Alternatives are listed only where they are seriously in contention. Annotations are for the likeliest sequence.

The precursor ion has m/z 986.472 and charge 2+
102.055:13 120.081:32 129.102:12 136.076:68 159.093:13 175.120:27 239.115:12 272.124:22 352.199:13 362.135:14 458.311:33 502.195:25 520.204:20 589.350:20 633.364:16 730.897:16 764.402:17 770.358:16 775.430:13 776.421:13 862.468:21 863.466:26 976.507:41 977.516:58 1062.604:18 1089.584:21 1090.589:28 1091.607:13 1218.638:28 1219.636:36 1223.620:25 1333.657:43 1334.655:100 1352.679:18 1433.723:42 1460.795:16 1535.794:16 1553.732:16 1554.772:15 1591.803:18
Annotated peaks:
- 633.364: y5
- 764.402: y6 +M
- 1223.620: y10
- 1352.679: y11 +E
- 1553.732: y13 +SN
- 272.124: b3 +EAA
- 129.102: y1-H2O
- 1334.655: y11-H2O
- 102.055: a1
- 120.081: immonium F
Best match: EAAFSNETNMIMLELMK [0.90]
Mods: none | Bond coverage: 6 of 16 | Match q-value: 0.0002 | Source protein: Peptidoglycan glycosyltransferase (Celly_0504, F0RA10) | Protein's organism: Cellulophaga lytica | Observed mass: 1970.929 Da

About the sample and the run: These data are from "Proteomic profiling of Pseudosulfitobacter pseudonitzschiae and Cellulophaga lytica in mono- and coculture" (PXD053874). Species in the dataset: Cellulophaga lytica and Pseudosulfitobacter pseudonitzschiae. Recorded for this sample: material: cells from agar colonies; medium: RMAR agar (1.2% agar). Digestion enzyme: trypsin. The spectra come from Orbitrap Exploris 480, and fragmentation was by HCD.